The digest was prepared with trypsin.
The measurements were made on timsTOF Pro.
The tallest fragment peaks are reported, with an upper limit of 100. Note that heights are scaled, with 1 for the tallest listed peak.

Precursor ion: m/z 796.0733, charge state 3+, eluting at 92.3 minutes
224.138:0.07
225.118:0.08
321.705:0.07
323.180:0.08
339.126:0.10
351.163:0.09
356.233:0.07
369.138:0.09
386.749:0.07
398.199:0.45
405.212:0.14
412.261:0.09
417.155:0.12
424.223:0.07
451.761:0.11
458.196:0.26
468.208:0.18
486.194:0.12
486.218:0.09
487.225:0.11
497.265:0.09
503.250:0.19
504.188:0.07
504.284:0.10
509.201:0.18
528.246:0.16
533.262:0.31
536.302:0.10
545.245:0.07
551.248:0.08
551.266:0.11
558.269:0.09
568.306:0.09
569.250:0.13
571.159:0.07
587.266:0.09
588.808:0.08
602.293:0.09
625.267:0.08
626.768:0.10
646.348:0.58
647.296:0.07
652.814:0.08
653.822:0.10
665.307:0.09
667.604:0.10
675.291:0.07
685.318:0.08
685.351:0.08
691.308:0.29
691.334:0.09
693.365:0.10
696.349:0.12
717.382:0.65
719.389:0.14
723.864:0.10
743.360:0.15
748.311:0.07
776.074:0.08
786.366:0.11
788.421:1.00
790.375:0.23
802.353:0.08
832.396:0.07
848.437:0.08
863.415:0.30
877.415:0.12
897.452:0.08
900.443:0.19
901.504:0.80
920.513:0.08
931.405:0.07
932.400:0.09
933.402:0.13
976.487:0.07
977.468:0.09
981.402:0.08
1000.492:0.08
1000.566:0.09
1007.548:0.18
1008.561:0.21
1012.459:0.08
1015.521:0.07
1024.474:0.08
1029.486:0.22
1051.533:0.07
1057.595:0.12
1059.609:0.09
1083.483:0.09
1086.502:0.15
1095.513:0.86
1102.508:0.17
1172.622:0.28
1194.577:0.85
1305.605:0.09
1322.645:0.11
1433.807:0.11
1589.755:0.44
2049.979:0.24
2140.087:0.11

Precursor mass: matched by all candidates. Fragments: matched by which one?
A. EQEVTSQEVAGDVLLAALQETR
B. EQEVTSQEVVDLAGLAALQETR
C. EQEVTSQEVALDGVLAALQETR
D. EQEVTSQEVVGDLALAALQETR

Answer: C
b and y ions matched: 10 for A, 10 for B, 13 for C and 10 for D.

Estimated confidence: 99%
Matched peaks: 369.138: b3-H2O, 405.212: y3, 468.208: b4-H2O, 486.218: b4, 533.262: y4, 569.250: b5-H2O, 587.266: b5, 646.348: y5, 717.382: y6, 788.421: y7, 802.353: b7, 848.437: y16-NH3++, 901.504: y8, 931.405: b8, 1000.566: y9, 1012.459: b9-H2O, 1057.595: y10, 1083.483: b10-H2O, 1172.622: y11